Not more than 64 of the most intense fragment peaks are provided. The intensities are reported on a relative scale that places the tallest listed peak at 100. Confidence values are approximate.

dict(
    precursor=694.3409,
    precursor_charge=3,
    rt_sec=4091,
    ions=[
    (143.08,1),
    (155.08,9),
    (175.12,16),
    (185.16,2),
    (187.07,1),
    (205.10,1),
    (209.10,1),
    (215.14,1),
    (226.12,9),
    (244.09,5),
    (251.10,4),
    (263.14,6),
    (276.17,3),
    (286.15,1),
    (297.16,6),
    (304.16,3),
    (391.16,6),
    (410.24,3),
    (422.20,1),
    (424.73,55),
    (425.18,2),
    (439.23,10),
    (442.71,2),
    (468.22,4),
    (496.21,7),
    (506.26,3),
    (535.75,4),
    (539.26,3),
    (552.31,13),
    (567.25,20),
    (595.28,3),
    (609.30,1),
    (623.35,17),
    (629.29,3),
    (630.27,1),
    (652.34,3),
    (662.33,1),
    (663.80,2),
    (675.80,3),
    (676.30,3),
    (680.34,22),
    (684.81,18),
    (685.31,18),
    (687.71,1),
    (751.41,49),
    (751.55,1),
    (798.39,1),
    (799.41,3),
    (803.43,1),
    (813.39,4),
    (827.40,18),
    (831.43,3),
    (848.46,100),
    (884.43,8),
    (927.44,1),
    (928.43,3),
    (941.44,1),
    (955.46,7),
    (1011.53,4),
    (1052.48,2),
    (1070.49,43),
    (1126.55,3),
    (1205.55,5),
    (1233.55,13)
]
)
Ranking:
- AADTHALFGADYPGAALYTR - very strong, 99%
PTMs: none
Molecular formula: C94H137N25O29
Monoisotopic mass: 2080.0014 Da
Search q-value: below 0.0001
Protein: Substrate-binding region of ABC-type glycine betaine transport system (Pden_4881, A1BBP7)
Protein positions: 206-225
Organism: Paracoccus denitrificans
Observed mass: 2080.001 Da
Stretches of unproven order: D3-H5, G14-A15
Labelled peaks:
848.46 → y8+
424.73 → y8++
751.41 → y7+
1070.49 → b11+
680.34 → b7+
567.25 → b6+
685.31 → b14-H2O++
827.40 → b8+
623.35 → y5+
175.12 → y1+
1233.55 → b12+
552.31 → y4+
439.23 → y3+
155.08 → int(PG)
226.12 → int(PGA)
884.43 → b9+
955.46 → b10+
496.21 → b5+
391.16 → int(FGAD)
297.16 → int(PGAA)
244.09 → int(GAD)
1205.55 → a12+
1011.53 → y9+
535.75 → b11++
468.22 → a5+
539.26 → a6+
831.43 → y8-NH3+
1126.55 → y10+
799.41 → a8+
652.34 → a7+
276.17 → y2+
506.26 → y9++
410.24 → int(PGAAL)
1052.48 → b11-H2O+
442.71 → b9++
425.18 → int(ADTH)
143.08 → b2+
662.33 → b7-H2O+
422.20 → y3-NH3+
205.10 → int(FG)
209.10 → int(HA)
187.07 → int(AD)

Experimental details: In terms of species, the sample is from Paracoccus denitrificans SD1. The sample: material: cells. The digesting enzyme was trypsin. The peptide ions were fragmented by HCD; the mass spectrometer was Orbitrap Exploris 480.